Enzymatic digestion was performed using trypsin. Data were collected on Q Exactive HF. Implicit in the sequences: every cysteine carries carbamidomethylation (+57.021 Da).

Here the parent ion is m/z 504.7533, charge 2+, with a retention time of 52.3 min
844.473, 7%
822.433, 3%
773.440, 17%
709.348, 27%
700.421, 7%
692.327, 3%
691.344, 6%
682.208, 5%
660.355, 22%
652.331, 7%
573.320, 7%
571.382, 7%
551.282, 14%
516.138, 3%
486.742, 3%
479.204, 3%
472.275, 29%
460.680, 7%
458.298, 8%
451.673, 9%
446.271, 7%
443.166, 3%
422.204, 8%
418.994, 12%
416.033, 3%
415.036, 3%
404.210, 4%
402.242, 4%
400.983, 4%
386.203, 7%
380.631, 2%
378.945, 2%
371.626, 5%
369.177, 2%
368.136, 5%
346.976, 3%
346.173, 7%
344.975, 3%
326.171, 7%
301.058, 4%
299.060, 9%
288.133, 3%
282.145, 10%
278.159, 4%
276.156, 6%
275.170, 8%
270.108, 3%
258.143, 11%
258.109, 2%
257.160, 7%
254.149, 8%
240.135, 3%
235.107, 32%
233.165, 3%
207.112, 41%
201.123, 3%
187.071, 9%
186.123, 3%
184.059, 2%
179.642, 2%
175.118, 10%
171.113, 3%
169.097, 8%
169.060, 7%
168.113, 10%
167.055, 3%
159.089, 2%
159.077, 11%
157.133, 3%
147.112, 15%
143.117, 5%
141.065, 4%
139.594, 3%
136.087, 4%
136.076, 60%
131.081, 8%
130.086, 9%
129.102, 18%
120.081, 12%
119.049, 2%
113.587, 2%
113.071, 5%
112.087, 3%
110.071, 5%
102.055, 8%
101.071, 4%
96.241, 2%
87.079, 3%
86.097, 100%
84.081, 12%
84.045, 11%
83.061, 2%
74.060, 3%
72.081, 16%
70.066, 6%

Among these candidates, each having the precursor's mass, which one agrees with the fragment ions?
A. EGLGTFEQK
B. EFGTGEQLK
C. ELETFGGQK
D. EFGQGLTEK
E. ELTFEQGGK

Option A. The number of matched b and y ions is 8 for A, 1 for B, 2 for C, 2 for D and 1 for E.

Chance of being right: 99%
Peak identities:
mz,ion
74.060,T immonium
84.045,E-18 immonium
84.081,K-17 immonium
86.097,L/I immonium
101.071,Q immonium
102.055,a1
120.081,F immonium
129.102,y1-18
130.086,y1-17
147.112,y1
159.077,a2
169.060,b2-18
187.071,b2
257.160,y2-18
258.143,y2-17
275.170,y2
282.145,b3-18
346.173,y6-18^2
386.203,y3-18
404.210,y3
551.282,y4
652.331,y5
691.344,y6-18
692.327,y6-17
709.348,y6
822.433,y7
Another precursor seems to contribute: YAISTPVEK/2 at m/z 504.27, with b2 235.107, y2 276.156, y4 472.275, y5 573.320, y6 660.355, y7 773.440, y8 844.473